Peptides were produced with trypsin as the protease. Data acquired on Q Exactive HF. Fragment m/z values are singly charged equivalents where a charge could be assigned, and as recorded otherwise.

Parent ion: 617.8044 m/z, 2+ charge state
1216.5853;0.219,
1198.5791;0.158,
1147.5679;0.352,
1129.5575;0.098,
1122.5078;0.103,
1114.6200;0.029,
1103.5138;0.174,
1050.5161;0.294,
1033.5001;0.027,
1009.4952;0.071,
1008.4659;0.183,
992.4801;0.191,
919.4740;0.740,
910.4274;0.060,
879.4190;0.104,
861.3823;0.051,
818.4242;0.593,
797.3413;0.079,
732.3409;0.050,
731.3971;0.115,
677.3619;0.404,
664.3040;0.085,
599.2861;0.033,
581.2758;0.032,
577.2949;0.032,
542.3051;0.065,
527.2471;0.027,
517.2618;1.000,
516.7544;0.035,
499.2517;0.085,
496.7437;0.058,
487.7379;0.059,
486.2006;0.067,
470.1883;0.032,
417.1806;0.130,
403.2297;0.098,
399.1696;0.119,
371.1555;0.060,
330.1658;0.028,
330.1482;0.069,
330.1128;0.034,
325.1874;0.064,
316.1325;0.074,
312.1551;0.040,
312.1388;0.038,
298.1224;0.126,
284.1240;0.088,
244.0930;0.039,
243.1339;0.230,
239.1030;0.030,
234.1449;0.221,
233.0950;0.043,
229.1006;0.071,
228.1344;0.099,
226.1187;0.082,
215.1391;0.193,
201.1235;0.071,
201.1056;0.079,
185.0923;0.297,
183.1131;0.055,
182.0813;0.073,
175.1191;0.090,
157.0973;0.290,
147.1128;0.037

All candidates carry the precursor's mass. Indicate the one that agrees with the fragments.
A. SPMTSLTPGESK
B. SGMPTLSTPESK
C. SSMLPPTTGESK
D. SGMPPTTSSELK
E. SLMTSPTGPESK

Answer: A
Totals of matched b and y ions: 11 for A, 3 for B, 3 for C, 2 for D and 5 for E.

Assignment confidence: very strong, 99%
Ion assignments: 517.2618 = y5; 919.4740 = y9; 818.4242 = y8; 1147.5679 = y11; 185.0923 = b2; 1050.5161 = y10; 157.0973 = a2; 234.1449 = y2; 215.1391 = internal LT; 417.1806 = b4; 298.1224 = b3-H2O; 399.1696 = b4-H2O; 731.3971 = y7; 1129.5575 = y11-H2O; 284.1240 = internal PGE; 499.2517 = y5-H2O; 201.1056 = internal PM-CO; 316.1325 = b3; 201.1235 = internal SL; 229.1006 = internal PM; 330.1482 = internal PMT; 486.2006 = b5-H2O; 371.1555 = internal PGES; 183.1131 = internal SL-H2O; 233.0950 = internal MT; 312.1388 = internal PMT-H2O; 147.1128 = y1; 516.7544 = y10-H2O(2+); 599.2861 = b6-H2O